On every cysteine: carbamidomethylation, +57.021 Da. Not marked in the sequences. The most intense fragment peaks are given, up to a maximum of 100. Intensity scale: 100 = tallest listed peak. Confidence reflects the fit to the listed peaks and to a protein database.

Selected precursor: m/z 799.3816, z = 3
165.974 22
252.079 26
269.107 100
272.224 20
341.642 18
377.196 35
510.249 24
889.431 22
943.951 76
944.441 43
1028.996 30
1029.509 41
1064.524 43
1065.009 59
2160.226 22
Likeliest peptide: MHAGIPLTDDDRWPWLDAMR
Probability: 60%
Measured neutral mass: 2395.123 Da
Fragment annotation: 269.107 b2 | 377.196 y3 | 510.249 b5 | 943.951 y15(2+) | 944.441 b16-NH3(2+) | 1028.996 y17(2+) | 1064.524 y18(2+)

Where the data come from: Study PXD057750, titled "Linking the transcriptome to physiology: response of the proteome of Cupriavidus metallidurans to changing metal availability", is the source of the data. The biological material was derived from Cupriavidus metallidurans CH34. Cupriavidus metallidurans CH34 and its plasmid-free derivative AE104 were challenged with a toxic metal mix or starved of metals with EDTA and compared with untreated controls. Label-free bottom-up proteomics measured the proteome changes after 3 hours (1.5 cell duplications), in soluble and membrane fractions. Experimental condition: medium: Tris-buffered mineral salt medium with sodium gluconate. The enzyme used for digestion was trypsin. Instrument: Orbitrap Exploris 480; fragmentation: HCD.